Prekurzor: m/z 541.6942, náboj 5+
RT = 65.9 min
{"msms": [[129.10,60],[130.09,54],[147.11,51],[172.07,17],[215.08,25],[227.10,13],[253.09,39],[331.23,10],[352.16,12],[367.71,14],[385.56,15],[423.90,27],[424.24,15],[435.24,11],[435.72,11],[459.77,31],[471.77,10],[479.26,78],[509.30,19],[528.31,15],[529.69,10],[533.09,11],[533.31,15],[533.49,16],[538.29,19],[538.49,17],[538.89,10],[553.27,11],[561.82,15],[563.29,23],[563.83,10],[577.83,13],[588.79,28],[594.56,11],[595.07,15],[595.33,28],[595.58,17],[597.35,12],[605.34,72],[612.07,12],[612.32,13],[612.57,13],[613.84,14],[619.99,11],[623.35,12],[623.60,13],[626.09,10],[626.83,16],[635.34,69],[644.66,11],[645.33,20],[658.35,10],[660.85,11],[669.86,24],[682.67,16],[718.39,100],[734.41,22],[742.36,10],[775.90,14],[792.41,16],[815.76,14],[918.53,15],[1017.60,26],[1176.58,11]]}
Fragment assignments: y1-H2O (129.10), y1-NH3 (130.09), y1 (147.11), b2 (215.08), int. PE (227.10), int. HD (253.09), y3 (331.23), int. VHD (352.16), b6++ (367.71), b10+++ (385.56), b11+++ (423.90), b8++ (459.77), y13+++ (479.26), b9++ (509.30), y9++ (533.31), p-NH3^5 (538.29), p-NH3^5 13C (538.49), y10++ (561.82), y15+++ (563.29), b10++ (577.83), b5 (597.35), y11++ (605.34), y17+++ (619.99), b11-NH3++ (626.83), b11++ (635.34), y12-H2O++ (660.85), y12++ (669.86), y13++ (718.39), b6 (734.41), y14++ (775.90), b22+++ (815.76), b8 (918.53), b9 (1017.60)
Likeliest peptide: [Carbamyl]-GNLIRHLAVHDPESGHQERALALK - 0.80 or anything else - 0.20

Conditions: Organism(s): Trichoplusia ni. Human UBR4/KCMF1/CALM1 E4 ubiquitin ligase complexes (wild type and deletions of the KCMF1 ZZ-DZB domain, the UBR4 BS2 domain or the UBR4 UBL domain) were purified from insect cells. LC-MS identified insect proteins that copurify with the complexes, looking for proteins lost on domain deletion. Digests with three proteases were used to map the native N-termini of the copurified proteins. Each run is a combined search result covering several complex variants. Sample conditions: strain: High Five cells; material: purified recombinant human UBR4/KCMF1/CALM1 complex with copurified insect proteins; extract: HisTrap affinity and size-exclusion purification. Cleaved with trypsin. Peptides were fragmented with HCD and the spectra were recorded on Orbitrap Exploris 480.